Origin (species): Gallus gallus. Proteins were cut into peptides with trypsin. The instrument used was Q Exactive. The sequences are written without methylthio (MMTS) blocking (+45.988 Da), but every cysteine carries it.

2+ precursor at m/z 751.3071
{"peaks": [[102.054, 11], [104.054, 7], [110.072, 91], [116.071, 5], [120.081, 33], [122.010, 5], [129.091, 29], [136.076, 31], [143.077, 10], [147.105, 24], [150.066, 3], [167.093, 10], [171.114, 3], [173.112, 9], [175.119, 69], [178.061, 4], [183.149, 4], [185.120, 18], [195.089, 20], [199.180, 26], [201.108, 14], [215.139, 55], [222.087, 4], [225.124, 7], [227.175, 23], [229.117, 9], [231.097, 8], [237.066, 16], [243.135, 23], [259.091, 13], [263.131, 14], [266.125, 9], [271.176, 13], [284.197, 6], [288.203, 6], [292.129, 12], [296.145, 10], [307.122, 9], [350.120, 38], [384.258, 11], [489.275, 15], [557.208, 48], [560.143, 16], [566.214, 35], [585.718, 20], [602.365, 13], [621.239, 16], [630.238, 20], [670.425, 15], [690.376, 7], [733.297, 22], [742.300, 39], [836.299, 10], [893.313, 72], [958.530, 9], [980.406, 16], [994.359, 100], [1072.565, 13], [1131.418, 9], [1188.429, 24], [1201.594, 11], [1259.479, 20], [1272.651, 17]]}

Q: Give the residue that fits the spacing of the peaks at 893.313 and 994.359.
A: The gap amounts to 101.046; the matching residue is threonine (T) at residue mass 101.048.

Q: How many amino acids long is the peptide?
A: Residues: 13.

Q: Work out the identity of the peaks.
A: 175.119 y1 | 560.143 y4 | 836.299 y6 | 893.313 y7 | 994.359 y8 | 1131.418 y9 | 566.214 y9^2 | 1188.429 y10 | 1259.479 y11 | 630.238 y11^2 | 243.135 b2 | 557.208 y9-H2O^2 | 585.718 y10-H2O^2 | 621.239 y11-H2O^2 | 225.124 b2-H2O | 296.145 b6-H2O^2 | 102.054 a1 | 215.139 a2 | 742.300 precursor-H2O^2 | 167.093 internal GH-CO | 195.089 internal GH | 266.125 internal AGH | 350.120 internal LSC | 110.072 imm. H | 136.076 imm. Y

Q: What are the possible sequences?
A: ELAGHTGYLSCCR
Reliability: confident
Probable second peptide in the scan: LLAENNEIISNIR (2+, m/z 749.92): 227.175 b2 | 288.203 y2 | 489.275 y4 | 602.365 y5 | 958.530 y8 | 1272.651 y11